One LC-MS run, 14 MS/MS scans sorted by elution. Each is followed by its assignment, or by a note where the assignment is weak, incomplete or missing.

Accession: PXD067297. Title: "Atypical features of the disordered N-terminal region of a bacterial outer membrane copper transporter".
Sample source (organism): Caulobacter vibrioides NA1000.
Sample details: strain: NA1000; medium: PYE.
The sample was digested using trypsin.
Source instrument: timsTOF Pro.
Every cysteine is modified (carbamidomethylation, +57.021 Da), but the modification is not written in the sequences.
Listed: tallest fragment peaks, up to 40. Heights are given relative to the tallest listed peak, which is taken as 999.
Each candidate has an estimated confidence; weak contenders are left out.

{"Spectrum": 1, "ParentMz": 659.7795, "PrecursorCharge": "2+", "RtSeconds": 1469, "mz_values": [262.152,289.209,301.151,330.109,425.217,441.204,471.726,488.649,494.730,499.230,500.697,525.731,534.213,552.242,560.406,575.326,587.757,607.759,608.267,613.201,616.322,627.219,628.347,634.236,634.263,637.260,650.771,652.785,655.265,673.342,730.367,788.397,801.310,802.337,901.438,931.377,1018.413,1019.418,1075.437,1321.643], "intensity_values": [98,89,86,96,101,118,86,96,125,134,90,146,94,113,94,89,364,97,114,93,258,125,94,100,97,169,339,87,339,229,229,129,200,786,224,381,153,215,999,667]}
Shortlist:
  SGVGSQ[Deamidated]FDDYSR - 99%
PTMs: deamidation on Q6; Molecular formula: C55H79N15O23; Matched intensity: 48%; Protein: Type I secretion outer membrane protein rsaFb (rsaFb, A0A0H3C7S5)
Fragment annotation: {"262.152": "y2", "425.217": "y3", "655.265": "y5", "802.337": "y6", "931.377": "y7", "1018.413": "y8", "1075.437": "y9", "587.757": "y10(2+)", "301.151": "b4", "637.260": "y5-H2O", "607.759": "y11-NH3(2+)", "650.771": "p-H2O(2+)"}

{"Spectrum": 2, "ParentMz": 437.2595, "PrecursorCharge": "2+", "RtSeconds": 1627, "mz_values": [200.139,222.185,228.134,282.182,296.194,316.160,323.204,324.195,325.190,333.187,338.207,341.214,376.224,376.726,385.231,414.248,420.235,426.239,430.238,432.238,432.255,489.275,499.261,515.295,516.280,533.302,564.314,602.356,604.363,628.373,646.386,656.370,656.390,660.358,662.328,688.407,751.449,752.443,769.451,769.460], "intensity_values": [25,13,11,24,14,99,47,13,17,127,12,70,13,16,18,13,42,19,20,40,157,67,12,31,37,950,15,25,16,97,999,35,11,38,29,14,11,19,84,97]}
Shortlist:
  NLLTVTGR - 99%
PTMs: none; Molecular formula: C37H68N12O12; Matched intensity: 79%; Protein: Small heat shock protein (CCNA_02341, A0A0H3CAF1)
Fragment annotation: {"333.187": "y3", "432.255": "y4", "533.302": "y5", "646.386": "y6", "228.134": "b2", "341.214": "b3", "316.160": "y3-NH3", "414.248": "y4-H2O", "515.295": "y5-H2O", "516.280": "y5-NH3", "628.373": "y6-H2O", "323.204": "b3-H2O", "324.195": "b3-NH3", "200.139": "a2"}

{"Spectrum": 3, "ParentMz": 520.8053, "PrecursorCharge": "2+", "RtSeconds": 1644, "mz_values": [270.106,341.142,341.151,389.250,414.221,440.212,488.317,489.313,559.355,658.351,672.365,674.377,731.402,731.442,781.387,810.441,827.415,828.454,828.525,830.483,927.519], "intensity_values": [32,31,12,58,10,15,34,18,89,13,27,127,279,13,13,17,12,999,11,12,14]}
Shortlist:
  IVPGDAVLTR - 99%
PTMs: none; Molecular formula: C46H81N13O14; Matched intensity: 92%; Protein: Phenylalanine-4-hydroxylase (phhA, Q9A7V7)
Fragment annotation: {"389.250": "y3", "488.317": "y4", "559.355": "y5", "674.377": "y6", "731.402": "y7", "828.454": "y8", "927.519": "y9", "810.441": "y8-H2O", "270.106": "int PGD", "341.142": "int PGDA", "440.212": "int PGDAV"}

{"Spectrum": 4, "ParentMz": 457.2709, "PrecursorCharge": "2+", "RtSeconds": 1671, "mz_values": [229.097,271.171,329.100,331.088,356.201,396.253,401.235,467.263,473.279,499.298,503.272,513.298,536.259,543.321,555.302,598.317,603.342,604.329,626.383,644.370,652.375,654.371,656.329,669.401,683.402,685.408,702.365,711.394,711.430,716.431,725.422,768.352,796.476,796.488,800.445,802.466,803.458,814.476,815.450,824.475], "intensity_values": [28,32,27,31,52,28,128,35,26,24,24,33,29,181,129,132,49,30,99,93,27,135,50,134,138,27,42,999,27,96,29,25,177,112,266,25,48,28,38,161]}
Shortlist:
  ALAINPANK via the M+2 peak - 55%
Fragment annotation: none

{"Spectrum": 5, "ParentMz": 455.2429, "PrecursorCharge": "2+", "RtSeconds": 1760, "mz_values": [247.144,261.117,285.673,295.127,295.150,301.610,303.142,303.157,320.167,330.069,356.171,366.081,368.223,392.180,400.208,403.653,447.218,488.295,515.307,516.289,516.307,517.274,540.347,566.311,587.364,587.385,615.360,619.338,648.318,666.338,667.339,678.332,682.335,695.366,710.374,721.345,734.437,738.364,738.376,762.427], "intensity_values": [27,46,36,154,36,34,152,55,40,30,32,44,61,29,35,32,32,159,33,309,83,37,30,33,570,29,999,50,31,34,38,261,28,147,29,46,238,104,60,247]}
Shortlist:
  YRPVVFE - 90%
PTMs: none; Molecular formula: C44H64N10O11; Matched intensity: 59%; Protein: NrtR DNA-binding winged helix domain-containing protein (CCNA_01517, A0A0H3C851)
Fragment annotation: {"295.127": "y2", "320.167": "b2", "516.289": "b4", "615.360": "b5", "762.427": "b6", "303.142": "b2-NH3", "488.295": "a4", "587.364": "a5", "247.144": "int VF"}

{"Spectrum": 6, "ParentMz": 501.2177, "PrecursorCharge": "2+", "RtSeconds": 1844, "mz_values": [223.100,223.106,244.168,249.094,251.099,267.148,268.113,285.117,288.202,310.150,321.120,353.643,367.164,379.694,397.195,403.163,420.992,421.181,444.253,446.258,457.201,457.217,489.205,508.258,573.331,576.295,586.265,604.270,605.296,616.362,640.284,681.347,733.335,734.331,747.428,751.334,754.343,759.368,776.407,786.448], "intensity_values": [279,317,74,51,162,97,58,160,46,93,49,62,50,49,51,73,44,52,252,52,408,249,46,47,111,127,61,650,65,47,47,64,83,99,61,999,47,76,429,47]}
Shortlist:
  SYFFTAHE - 98%
PTMs: none; Molecular formula: C48H60N10O14; Matched intensity: 53%; Protein: Cell shape-determining protein MreC (mreC, B8H610)
Fragment annotation: {"285.117": "y2", "457.201": "y4", "604.270": "y5", "751.334": "y6", "251.099": "b2", "367.164": "y6-H2O(2+)", "223.106": "a2", "310.150": "int TAH", "457.217": "int FTAH"}

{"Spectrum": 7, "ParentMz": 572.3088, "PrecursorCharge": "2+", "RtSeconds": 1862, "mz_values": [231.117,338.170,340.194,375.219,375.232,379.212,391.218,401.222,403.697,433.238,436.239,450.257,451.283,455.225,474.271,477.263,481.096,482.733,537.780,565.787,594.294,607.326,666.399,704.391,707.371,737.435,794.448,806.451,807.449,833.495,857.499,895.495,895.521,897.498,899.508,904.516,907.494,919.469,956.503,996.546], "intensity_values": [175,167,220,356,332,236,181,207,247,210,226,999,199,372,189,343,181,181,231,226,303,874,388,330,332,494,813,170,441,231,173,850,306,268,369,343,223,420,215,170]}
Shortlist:
  FTTGAVGHALVA - 85%
PTMs: none; Molecular formula: C52H82N14O15; Matched intensity: 24%; Protein: TonB-dependent receptor (CCNA_03023, A0A0H3CAJ6)
Fragment annotation: {"666.399": "y7", "737.435": "y8", "794.448": "y9", "895.495": "y10", "996.546": "y11", "231.117": "b2-H2O", "379.212": "int GHAL"}

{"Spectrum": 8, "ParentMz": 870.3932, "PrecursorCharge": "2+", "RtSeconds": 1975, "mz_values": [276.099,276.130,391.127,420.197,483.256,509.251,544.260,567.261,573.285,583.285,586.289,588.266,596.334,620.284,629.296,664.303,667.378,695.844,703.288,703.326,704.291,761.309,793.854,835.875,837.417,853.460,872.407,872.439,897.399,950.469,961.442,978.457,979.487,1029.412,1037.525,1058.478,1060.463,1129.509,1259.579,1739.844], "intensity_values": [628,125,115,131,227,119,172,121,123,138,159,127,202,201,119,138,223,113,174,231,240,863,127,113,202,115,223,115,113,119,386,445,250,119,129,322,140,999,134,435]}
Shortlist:
  ATYFQAGQGIDDYYK - 75%
Fragment annotation: {"588.266": "y4", "703.288": "y5", "1058.478": "y9", "1129.509": "y10", "629.296": "y11(2+)", "1037.525": "b10", "620.284": "y11-H2O(2+)", "664.303": "b6-H2O"}

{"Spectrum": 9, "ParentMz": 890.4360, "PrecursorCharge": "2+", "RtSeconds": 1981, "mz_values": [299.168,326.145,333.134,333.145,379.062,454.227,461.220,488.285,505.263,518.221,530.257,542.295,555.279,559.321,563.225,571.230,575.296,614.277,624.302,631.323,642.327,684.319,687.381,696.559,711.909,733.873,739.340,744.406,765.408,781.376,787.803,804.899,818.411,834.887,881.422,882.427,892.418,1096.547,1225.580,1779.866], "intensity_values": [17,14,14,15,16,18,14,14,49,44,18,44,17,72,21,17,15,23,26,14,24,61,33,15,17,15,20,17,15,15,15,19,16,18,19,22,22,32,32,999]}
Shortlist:
  LPDQTEPASAAGHPFLE - 80%
Fragment annotation: {"505.263": "y4", "642.327": "y5", "1096.547": "y11", "1225.580": "y12", "454.227": "b4", "555.279": "b5", "684.319": "b6", "781.376": "b7", "624.302": "y5-H2O", "881.422": "p-H2O(2+)", "1779.866": "p"}

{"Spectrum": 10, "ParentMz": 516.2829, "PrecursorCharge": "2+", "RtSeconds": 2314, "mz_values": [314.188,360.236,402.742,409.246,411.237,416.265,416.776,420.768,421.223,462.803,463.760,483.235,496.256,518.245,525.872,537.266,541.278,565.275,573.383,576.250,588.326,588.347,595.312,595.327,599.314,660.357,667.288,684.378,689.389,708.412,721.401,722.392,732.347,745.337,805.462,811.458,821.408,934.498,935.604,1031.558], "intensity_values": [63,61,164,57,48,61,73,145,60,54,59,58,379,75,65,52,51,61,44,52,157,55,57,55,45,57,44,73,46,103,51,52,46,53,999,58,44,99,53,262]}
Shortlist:
  PEPLVFMAK - 99%
PTMs: none; Molecular formula: C49H78N10O12S; Matched intensity: 46%; Protein: Cytochrome c-type biogenesis protein ccmI (CCNA_02850, A0A0H3CBP2)
Fragment annotation: {"496.256": "y4", "595.327": "y5", "708.412": "y6", "805.462": "y7", "934.498": "y8", "1031.558": "p"}

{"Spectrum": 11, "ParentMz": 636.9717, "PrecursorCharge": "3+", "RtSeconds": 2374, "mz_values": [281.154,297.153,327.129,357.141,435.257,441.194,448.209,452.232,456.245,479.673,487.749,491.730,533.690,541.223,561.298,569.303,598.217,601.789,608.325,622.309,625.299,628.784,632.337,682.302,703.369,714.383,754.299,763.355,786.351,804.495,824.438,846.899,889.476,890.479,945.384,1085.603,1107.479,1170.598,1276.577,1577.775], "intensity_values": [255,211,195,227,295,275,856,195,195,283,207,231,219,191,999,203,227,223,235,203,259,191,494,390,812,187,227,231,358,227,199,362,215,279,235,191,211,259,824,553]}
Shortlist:
  SENLQDVPVSVAAISGER plus a calcium ion in place of two protons (+37.947 Da), site not determined - 40%
Fragment annotation: {"448.209": "y4", "561.298": "y5", "281.154": "y5(2+)", "632.337": "y6", "703.369": "y7", "889.476": "y9", "1085.603": "y11", "846.899": "y16(2+)", "1107.479": "b10"}

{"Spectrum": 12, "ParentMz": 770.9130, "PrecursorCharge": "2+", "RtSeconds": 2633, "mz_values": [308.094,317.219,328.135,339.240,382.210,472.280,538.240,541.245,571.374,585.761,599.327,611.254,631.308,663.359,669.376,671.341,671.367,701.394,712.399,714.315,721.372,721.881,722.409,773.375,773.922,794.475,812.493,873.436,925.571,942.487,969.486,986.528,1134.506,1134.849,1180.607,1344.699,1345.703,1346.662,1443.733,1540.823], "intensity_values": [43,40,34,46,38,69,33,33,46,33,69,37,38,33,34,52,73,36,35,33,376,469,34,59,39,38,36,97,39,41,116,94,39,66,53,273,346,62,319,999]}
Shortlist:
  VPPGGFIAMAQPLKD - 80%
Fragment annotation: {"472.280": "y4", "671.367": "y6", "873.436": "y8", "986.528": "y9", "1344.699": "y13", "721.372": "y14(2+)", "969.486": "y9-NH3", "339.240": "int PLK", "1345.703": "y13 isotope"}

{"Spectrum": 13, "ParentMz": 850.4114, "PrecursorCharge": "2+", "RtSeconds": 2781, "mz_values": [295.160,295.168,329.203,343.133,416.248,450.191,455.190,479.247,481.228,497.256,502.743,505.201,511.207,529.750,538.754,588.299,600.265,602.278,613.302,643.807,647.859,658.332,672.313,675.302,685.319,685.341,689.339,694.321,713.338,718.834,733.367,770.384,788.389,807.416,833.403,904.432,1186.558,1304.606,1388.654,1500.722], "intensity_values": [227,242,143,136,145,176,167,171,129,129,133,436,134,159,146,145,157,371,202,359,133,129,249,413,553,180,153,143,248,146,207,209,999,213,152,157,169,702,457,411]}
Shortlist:
  FDGGQGLIDTAQTTLY - 90%
PTMs: none; Molecular formula: C75H114N18O27; Matched intensity: 37%; Protein: TonB-dependent outer membrane channel HutA (hutA, A0A0H3CA06)
Fragment annotation: {"295.168": "y2", "497.256": "y4", "505.201": "b5", "675.302": "b7", "788.389": "b8", "1304.606": "b13", "479.247": "y4-H2O", "770.384": "b8-H2O", "1500.722": "b15-H2O"}

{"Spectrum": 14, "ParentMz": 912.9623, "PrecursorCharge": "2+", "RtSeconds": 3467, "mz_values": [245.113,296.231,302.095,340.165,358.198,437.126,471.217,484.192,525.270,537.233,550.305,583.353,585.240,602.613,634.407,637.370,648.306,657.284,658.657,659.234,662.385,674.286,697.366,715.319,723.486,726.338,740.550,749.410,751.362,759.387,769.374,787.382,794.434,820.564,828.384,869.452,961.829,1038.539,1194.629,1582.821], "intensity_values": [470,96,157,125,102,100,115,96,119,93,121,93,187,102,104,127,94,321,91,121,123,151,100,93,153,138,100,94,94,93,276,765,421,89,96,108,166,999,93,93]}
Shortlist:
  ATLDDSALPLLQNLDPE - 85%
PTMs: none; Molecular formula: C79H129N19O30; Matched intensity: 44%; Protein: Chemotaxis protein CheA (cheAI, A0A0H3C5E9)
Fragment annotation: {"245.113": "y2", "715.319": "y6", "1038.539": "y9", "674.286": "b7", "787.382": "b8", "585.240": "b6-H2O", "769.374": "b8-H2O", "759.387": "a8", "471.217": "int QNLD"}